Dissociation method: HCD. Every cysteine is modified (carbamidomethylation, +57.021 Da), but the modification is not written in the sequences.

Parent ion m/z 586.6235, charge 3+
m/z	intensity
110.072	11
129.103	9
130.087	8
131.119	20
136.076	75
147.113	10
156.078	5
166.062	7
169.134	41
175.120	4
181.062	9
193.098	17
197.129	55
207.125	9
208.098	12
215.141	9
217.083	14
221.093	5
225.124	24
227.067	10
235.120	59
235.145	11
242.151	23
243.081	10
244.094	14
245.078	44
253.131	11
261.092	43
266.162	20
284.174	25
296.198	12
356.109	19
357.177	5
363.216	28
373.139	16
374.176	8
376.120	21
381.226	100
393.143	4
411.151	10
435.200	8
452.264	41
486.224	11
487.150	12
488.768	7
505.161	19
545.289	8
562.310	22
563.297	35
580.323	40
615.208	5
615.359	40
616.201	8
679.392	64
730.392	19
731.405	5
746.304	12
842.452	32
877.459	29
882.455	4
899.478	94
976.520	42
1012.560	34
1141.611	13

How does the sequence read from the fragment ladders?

A precursor at m/z 586.6235 with charge 3+ means a neutral mass of 1756.849 Da.

Start at 19.018 (water plus a proton) and follow the y series from the C-terminus:
y1 147.113: +128.095 = K
y2 284.174: +137.061 = H
y3 381.226: +97.052 = P
y4 452.264: +71.038 = A
y5 580.323: +128.059 = Q
y6 679.392: +99.069 = V
y7 842.452: +163.060 = Y
y8 899.478: +57.026 = G
y9 1012.560: +113.082 = L/I
y10 1141.611: +129.051 = E
Last y ion to MH+: 616.24 = a gap, not read here

The b series goes from the N-terminus, and its starting value is a proton (1.007):
b2 242.151: +241.144 = maybe L/I + Q; order not shown
b3 357.177: +115.026 = D
b4 486.224: +129.047 = E
b6 746.304: +260.080 = maybe E + M; order not shown

The complement of y 1141.611 lies 131.03 from b 486.224: M

The steps fix <gap 241.144>DEMELGYVQAPHK, where a mass stands for residues that they leave open. Read L as L or I.

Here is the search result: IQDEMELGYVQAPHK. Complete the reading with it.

Gap 241.144 -> IQ (241.143)
The peptide's calculated mass is 1756.845 Da.

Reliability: 99%
Fragment assignments:
immonium H: 110.07
y1-H2O: 129.10
y1-NH3: 130.09
immonium Y: 136.08
y1: 147.11
int(GY-CO): 193.10
int(PH-CO): 207.13
int(DE-CO): 217.08
int(GY): 221.09
b2-NH3: 225.12
int(DE-H2O): 227.07
int(PH): 235.12
b2: 242.15
int(EM-H2O): 243.08
int(QD): 244.09
int(DE): 245.08
int(EM): 261.09
y2-H2O: 266.16
y2: 284.17
b3: 357.18
y3-H2O: 363.22
int(QDE): 373.14
int(MEL): 374.18
int(DEM): 376.12
y3: 381.23
y4: 452.26
b4: 486.22
int(DEME): 505.16
y5-NH3: 563.30
y5: 580.32
y6: 679.39
b6: 746.30
y7: 842.45
y8-NH3: 882.46
y8: 899.48
y9: 1012.56
y10: 1141.61